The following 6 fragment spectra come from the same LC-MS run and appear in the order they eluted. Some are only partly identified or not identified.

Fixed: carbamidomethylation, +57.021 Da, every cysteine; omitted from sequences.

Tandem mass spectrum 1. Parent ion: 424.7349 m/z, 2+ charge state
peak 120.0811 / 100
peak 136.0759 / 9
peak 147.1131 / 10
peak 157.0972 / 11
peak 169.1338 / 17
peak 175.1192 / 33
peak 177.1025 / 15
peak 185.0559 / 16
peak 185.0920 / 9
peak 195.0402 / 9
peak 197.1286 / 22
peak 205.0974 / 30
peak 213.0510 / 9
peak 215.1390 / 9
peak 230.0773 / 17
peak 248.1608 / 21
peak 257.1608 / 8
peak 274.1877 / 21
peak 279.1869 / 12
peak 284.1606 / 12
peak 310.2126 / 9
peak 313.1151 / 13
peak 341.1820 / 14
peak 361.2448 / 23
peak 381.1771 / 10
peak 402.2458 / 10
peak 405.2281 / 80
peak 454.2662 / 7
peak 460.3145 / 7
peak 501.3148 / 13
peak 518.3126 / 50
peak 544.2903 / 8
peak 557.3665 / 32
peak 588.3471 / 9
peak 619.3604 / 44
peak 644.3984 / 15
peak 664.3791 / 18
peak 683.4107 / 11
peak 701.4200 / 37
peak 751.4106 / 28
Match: PSYVLGGR
How sure: 90%
Explained peaks:
- Imm-Y, 136.0759
- a2+, 157.0972
- y1+, 175.1192
- b2+, 185.0920
- y4+, 402.2458
- y5+, 501.3148
- y6+, 664.3791
- y7+, 751.4106
Likely also present: FGSPVITK/2 at m/z 424.75, with y1+ 147.1131, b2+ 205.0974, y2+ 248.1608, y3+ 361.2448, y4+ 460.3145, y5+ 557.3665, y6+ 644.3984, y7+ 701.4200

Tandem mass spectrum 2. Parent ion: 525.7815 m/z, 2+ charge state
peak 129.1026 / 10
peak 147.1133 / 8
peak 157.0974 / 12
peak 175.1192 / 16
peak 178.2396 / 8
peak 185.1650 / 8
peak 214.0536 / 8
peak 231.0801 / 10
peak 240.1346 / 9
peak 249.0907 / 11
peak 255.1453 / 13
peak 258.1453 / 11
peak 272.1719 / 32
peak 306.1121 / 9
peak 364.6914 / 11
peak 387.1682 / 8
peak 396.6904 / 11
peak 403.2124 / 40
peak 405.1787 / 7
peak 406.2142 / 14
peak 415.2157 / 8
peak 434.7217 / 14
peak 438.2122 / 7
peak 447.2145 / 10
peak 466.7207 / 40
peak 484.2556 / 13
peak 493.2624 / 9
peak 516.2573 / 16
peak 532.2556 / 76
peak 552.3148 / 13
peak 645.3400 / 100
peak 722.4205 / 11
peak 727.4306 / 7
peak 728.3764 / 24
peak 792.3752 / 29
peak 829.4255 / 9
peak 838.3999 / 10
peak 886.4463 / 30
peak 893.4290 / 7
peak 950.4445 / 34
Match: EAGAGIYITR
How sure: 90%
Explained peaks:
- y1+, 175.1192
- y4+, 552.3148
- y6+, 722.4205
Likely also present: VGTM[+15.9949]IEMPR/2 at m/z 525.26, with b2+ 157.0974, b3+ 258.1453, y2+ 272.1719, y3+ 403.2124, b4+ 405.1787, y4+ 532.2556, y5+ 645.3400, y6+ 792.3752, y8+ 950.4445

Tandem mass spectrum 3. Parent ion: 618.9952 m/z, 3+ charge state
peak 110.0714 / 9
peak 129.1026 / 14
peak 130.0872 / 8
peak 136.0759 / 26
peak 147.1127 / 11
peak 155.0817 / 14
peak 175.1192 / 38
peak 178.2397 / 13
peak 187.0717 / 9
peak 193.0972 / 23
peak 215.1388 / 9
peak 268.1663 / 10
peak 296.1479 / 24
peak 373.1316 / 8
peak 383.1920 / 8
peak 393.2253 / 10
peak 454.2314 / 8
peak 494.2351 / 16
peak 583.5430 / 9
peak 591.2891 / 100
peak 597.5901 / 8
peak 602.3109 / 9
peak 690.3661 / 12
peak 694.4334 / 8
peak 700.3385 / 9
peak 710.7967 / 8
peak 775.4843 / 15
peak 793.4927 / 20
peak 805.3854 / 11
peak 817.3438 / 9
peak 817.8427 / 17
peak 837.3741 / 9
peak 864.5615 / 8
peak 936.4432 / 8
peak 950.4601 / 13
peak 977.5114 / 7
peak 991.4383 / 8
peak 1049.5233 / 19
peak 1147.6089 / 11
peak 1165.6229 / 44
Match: ELVRPVVAGEDVPGFDR
How sure: 99%
Explained peaks:
- int. PG, 155.0817
- y1+, 175.1192
- int. GE, 187.0717
- a2+, 215.1388
- y5++, 296.1479
- y4+, 494.2351
- y5+, 591.2891
- b7-H2O+, 775.4843
- b7+, 793.4927
- y7+, 805.3854
- b11-H2O+, 1147.6089
- b11+, 1165.6229

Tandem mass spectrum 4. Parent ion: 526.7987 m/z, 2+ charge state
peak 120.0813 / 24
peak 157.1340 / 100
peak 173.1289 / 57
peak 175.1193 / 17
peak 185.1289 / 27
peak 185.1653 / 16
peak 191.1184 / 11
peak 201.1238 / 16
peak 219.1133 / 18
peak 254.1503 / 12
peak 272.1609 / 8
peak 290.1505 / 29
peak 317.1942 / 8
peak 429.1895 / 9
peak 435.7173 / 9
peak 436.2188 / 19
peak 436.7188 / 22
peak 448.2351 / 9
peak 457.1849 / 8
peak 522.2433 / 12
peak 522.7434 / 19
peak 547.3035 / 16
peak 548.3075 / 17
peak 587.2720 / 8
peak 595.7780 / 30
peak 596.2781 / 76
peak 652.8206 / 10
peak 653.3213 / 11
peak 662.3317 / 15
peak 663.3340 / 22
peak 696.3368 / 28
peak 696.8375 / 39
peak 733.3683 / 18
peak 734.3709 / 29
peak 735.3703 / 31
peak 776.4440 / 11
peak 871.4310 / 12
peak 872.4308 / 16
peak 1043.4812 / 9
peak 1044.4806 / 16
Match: LYAFGAALAR
How sure: 60%
Lower-ranked matches: other (40%)
Explained peaks:
- Imm-F, 120.0813
- y1+, 175.1193
- y8+, 776.4440

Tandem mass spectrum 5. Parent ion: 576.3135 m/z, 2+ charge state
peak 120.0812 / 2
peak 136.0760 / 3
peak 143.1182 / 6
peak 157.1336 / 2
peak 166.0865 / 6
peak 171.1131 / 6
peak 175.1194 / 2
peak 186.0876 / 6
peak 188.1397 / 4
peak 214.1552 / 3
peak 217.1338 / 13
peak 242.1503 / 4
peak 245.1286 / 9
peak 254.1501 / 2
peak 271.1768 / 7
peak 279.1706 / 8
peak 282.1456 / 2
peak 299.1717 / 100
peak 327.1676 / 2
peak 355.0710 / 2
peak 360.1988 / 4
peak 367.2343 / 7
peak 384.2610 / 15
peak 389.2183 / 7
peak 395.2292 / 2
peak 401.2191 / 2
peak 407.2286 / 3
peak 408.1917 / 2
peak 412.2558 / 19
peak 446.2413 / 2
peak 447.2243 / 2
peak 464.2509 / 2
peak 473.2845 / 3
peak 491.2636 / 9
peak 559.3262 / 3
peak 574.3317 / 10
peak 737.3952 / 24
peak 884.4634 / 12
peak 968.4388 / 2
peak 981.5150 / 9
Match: GLPFYTIGQR
How sure: 99%
Explained peaks:
- Imm-F, 120.0812
- Imm-Y, 136.0760
- a2+, 143.1182
- b2+, 171.1131
- y1+, 175.1194
- int. IGQ, 299.1717
- y3+, 360.1988
- int. PFY, 408.1917
- y4+, 473.2845
- y8++, 491.2636
- y5+, 574.3317
- y6+, 737.3952
- y7+, 884.4634
- y8+, 981.5150

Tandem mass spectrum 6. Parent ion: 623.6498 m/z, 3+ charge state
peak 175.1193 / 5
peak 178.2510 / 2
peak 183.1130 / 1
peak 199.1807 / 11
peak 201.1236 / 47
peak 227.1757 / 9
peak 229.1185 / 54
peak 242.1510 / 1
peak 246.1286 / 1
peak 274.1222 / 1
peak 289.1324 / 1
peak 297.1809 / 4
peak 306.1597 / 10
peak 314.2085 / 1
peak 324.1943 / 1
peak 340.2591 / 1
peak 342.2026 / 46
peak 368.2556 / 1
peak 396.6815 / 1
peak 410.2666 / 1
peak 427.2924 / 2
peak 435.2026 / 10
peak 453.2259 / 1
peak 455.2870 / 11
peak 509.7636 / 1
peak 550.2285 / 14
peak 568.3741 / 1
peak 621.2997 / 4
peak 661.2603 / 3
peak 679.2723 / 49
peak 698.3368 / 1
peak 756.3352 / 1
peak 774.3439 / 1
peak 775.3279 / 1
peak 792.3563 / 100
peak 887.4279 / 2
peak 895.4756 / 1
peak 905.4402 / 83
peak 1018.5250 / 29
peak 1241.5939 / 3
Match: LQCLLPAMMLHEAWR
How sure: 90%
Explained peaks:
- y1+, 175.1193
- b2+, 242.1510
- y10++, 621.2997
- y5+, 698.3368
- y10+, 1241.5939
Likely also present: DLLLLEDEMR/2 at m/z 623.82, with b2+ 229.1185, y2+ 306.1597, b3+ 342.2026, y3+ 435.2026, b4+ 455.2870, y4+ 550.2285, b5+ 568.3741, y5+ 679.2723, y6+ 792.3563, y7+ 905.4402, y8+ 1018.5250

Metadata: Sample from Moorella thermoacetica ATCC 39073. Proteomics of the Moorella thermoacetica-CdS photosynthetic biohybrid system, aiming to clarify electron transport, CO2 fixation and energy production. The sample: strain: ATCC 39073. Digest: trypsin. MS2 spectra: HCD, acquired on Orbitrap Fusion Lumos.